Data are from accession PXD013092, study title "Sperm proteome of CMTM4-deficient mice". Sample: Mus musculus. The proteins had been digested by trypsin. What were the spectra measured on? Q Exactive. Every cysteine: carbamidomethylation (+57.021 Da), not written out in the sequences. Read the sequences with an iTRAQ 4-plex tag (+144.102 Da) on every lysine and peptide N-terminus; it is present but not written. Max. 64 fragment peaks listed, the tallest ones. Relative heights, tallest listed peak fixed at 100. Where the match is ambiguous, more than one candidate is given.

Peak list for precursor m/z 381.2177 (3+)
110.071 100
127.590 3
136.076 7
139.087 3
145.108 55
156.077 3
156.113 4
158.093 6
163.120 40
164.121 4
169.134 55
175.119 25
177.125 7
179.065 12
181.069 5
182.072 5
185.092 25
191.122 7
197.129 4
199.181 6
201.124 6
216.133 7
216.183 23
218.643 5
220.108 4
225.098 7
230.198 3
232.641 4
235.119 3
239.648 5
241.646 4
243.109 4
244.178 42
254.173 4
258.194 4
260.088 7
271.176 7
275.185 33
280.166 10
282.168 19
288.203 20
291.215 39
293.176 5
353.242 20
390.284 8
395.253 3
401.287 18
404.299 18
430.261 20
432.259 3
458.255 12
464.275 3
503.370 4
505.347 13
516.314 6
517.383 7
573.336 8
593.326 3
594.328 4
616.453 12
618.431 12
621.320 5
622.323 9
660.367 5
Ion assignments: y1 +R at 175.119, y2 +L at 288.203, y3 +L at 401.287, y4 +D at 516.314, y5 +G at 573.336, y6 +S at 660.367, b1 +H at 282.168, b2 +L at 395.253, b3(2+) +S at 241.646, y1-17 at 158.093, y2-17 at 271.176, b3-18 at 464.275, b3-18(2+) at 232.641, a1 at 254.173, SGD internal at 260.088, imm. H at 110.071, cleaved tag at 145.108
Likeliest peptide: HLSSGDLLR
How sure: confident
Modifications: only the fixed ones | Molecular formula: C46[13C]3H84N15[15N]O15 | Error: -5.3 ppm | Matched intensity: 35% | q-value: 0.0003 | Source protein: GTP:AMP phosphotransferase AK3, mitochondrial (Ak3, Q9WTP7) | Species: Mus musculus | Residues the ladder does not order: none